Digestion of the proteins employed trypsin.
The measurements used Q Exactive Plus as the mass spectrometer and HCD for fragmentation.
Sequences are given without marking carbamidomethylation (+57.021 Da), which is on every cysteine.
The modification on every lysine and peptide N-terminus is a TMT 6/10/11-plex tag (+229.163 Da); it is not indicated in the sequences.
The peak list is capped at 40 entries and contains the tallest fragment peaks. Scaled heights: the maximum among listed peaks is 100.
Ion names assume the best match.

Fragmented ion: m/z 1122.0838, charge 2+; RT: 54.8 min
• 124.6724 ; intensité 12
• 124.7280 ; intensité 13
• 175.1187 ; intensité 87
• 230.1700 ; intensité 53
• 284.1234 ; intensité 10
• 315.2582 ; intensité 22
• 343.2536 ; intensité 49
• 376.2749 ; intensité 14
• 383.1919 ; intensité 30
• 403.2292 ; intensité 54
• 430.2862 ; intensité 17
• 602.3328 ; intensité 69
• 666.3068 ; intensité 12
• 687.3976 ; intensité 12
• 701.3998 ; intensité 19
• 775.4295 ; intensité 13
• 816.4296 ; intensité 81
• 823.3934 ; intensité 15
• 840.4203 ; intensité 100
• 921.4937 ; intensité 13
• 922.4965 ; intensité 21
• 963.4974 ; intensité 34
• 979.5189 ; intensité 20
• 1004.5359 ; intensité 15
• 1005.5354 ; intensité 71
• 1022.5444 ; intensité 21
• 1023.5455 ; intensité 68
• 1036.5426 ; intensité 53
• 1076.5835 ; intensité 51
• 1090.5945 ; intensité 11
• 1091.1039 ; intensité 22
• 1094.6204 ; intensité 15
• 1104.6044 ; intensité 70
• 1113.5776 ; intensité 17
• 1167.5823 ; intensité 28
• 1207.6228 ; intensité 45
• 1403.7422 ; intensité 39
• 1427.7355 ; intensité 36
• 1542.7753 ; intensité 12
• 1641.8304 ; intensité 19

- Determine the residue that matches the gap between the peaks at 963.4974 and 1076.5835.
  The peaks are 113.0861 apart, matching leucine or isoleucine (L/I) with residue mass 113.0841.

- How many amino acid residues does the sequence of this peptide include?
  It contains 18 residues.

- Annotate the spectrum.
  y1 175.1187
cleaved tag 230.1700
a1 315.2582
b1 343.2536
y3 403.2292
b2 430.2862
b4 602.3328
internal PPQDLD 666.3068
b5 701.3998
b6 816.4296
y7-NH3 823.3934
y7 840.4203
b7 963.4974
y9 1036.5426
b8 1076.5835
parent-NH3²⁺ 1113.5776
y10 1167.5823
b9 1207.6228
b11 1403.7422
y12 1427.7355
y14 1641.8304

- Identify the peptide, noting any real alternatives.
  LSGDVDFIMPVPPQDLDR
ID confidence: high